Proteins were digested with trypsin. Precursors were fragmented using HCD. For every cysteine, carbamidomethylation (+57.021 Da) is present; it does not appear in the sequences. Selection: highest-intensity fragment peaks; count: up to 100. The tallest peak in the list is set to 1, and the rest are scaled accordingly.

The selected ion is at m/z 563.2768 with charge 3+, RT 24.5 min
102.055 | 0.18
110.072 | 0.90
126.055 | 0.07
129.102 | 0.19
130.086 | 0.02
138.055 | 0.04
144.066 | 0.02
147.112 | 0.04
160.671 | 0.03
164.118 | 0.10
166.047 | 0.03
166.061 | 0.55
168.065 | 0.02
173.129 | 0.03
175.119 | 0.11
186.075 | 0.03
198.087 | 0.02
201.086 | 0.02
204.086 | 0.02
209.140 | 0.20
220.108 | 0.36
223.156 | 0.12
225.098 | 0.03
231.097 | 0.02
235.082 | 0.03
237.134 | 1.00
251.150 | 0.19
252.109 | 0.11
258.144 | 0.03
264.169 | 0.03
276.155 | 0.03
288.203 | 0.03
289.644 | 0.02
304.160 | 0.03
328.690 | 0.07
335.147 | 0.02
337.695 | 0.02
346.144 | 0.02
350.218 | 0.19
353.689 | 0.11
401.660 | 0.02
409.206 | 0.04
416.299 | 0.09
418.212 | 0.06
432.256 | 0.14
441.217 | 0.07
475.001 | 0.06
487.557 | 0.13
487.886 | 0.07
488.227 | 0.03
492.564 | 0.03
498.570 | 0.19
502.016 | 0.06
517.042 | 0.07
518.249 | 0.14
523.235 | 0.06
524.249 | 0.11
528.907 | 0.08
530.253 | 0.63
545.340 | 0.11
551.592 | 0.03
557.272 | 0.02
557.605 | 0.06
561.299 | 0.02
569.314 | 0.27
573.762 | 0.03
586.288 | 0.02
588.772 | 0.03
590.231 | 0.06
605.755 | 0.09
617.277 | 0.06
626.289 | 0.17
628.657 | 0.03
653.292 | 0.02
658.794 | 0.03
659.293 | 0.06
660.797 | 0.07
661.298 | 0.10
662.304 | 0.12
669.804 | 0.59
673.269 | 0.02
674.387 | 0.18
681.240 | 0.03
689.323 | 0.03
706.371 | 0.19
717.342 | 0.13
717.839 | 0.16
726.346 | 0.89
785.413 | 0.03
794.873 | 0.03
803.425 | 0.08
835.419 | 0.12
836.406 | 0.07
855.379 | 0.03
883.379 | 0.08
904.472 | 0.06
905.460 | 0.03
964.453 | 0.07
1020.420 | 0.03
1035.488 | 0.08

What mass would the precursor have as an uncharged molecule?
First m/z − 1.00728, then × 3: 1686.809 Da.

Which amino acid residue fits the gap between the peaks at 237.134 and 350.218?
The residue mass of leucine or isoleucine (L/I) is 113.084, which matches the gap of 113.084.

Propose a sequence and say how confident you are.
VHLSSEAEEHHREK, very strong, 99%

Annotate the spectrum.
102.055 -> immonium E, 110.072 -> immonium H, 129.102 -> y1-H2O, 130.086 -> y1-NH3, 147.112 -> y1, 201.086 -> internal-EA, 209.140 -> a2, 223.156 -> internal-HL-CO, 237.134 -> b2, 251.150 -> internal-HL, 258.144 -> y2-H2O, 276.155 -> y2, 350.218 -> b3, 353.689 -> y5++, 409.206 -> y6-H2O++, 418.212 -> y6++, 432.256 -> y3, 518.249 -> y8++, 530.253 -> y13+++, 557.272 -> precursor-H2O+++, 557.605 -> precursor-NH3+++, 569.314 -> y4, 573.762 -> y9-H2O++, 617.277 -> y10-H2O++, 626.289 -> y10++, 660.797 -> y11-H2O++, 661.298 -> y11-NH3++, 669.804 -> y11++, 706.371 -> y5, 717.342 -> y12-H2O++, 717.839 -> y12-NH3++, 726.346 -> y12++, 794.873 -> y13++, 835.419 -> y6, 964.453 -> y7, 1035.488 -> y8